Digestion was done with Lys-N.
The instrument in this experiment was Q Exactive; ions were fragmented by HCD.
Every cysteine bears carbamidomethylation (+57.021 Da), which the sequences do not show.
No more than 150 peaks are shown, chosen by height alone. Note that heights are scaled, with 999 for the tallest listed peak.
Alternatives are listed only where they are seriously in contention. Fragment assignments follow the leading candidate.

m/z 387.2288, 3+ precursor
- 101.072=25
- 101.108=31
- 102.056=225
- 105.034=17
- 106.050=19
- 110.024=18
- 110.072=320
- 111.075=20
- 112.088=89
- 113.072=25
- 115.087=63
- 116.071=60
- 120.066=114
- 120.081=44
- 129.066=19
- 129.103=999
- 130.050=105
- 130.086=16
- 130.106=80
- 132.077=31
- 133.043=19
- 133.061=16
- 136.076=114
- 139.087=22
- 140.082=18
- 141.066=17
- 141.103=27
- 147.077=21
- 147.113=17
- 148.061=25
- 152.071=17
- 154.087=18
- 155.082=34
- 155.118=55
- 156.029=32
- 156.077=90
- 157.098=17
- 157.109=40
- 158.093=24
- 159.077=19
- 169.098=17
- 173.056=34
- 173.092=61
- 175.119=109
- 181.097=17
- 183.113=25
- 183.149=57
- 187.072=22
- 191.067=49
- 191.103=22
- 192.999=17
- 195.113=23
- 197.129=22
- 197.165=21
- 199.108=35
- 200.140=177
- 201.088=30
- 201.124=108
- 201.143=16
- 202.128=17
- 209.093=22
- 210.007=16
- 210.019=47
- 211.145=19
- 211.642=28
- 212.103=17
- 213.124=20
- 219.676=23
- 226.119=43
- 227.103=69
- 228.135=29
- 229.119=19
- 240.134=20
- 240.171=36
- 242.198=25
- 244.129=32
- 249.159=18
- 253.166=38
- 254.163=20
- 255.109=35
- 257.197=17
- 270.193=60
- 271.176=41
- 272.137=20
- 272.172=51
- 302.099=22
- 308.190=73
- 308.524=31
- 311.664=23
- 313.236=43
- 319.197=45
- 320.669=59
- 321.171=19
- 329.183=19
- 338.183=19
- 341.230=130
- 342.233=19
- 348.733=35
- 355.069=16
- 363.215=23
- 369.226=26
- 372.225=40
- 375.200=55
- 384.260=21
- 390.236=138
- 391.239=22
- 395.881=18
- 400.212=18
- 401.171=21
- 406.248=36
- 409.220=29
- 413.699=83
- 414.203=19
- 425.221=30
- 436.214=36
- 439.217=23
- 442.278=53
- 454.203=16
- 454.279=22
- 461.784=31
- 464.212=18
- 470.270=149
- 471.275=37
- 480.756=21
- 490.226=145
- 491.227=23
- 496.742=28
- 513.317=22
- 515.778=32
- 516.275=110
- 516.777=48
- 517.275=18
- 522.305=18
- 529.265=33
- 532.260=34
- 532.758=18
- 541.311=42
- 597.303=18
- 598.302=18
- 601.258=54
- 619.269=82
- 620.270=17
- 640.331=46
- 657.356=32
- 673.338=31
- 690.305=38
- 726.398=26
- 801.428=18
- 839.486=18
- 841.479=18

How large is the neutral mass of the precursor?
First m/z − 1.00728, then × 3: 1158.665 Da.

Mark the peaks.
120.066,y1 +T
191.103,y2 +A
319.197,y3 +K
390.236,y4 +A
257.197,b2 +KK
129.103,b2 2+
657.356,b6
329.183,b6 2+
841.479,b8 +IA
102.056,y1-H2O
173.092,y2-H2O
372.225,y4-H2O
240.171,b2-NH3
640.331,b6-NH3
320.669,b6-NH3 2+
101.108,a1
271.176,int(AKA)
302.099,int(GED)
384.260,int(IAKA)
321.171,b6-NH3 2+ isotope
391.239,y4 isotope

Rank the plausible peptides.
KKVGEDIAKAT 0.99

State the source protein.
GPN-loop GTPase 3 (A0A1I8I3L8), residues 40 to 50; it is shared, with other genes numbering 2.

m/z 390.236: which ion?
What appears at m/z 390.236 is y4, namely the last 4 residues (AKAT), charge 1+.